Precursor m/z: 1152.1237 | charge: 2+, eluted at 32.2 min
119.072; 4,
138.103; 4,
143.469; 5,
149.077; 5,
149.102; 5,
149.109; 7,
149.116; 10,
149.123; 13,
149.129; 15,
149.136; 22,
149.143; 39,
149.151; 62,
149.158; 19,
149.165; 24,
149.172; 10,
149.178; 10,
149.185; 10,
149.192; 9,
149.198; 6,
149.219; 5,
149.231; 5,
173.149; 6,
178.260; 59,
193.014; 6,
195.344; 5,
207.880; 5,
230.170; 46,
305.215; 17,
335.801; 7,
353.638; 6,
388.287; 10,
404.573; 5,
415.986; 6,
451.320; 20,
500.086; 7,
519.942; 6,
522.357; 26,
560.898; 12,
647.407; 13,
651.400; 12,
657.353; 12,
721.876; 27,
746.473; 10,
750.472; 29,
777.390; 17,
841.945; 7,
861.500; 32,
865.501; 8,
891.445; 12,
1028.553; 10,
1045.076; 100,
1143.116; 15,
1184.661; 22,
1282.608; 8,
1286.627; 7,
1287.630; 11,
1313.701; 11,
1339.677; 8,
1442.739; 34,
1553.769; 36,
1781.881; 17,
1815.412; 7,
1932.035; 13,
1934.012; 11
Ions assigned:
| m/z | ion |
|---|---|
| 305.215 | tag ion |
| 451.320 | y1 |
| 522.357 | y2 |
| 647.407 | b3 |
| 651.400 | y3 |
| 657.353 | y8^2 |
| 721.876 | y9^2 |
| 746.473 | b4 |
| 750.472 | y4 |
| 777.390 | b10^2 |
| 861.500 | b5 |
| 865.501 | y5 |
| 891.445 | b12^2 |
| 1028.553 | y6 |
| 1045.076 | y12^2 |
| 1143.116 | precursor-H2O^2 |
| 1184.661 | y7 |
| 1313.701 | y8 |
| 1442.739 | y9 |
| 1553.769 | b10 |
| 1781.881 | b12 |
Rank 1: VDK(tmtpro)VDEERYDVEAK(tmtpro), 99%
Molecular formula: C88[13C]14H165N21[15N]4O34; Species: Mus musculus; Observed mass: 2302.233 Da; Stretches of unproven order: V1-D2

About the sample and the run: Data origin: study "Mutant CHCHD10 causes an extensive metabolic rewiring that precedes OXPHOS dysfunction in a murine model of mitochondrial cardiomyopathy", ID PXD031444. The sample derives from Mus musculus. Sample details: material: heart. Enzyme: trypsin. Measured on Orbitrap Fusion Lumos (HCD).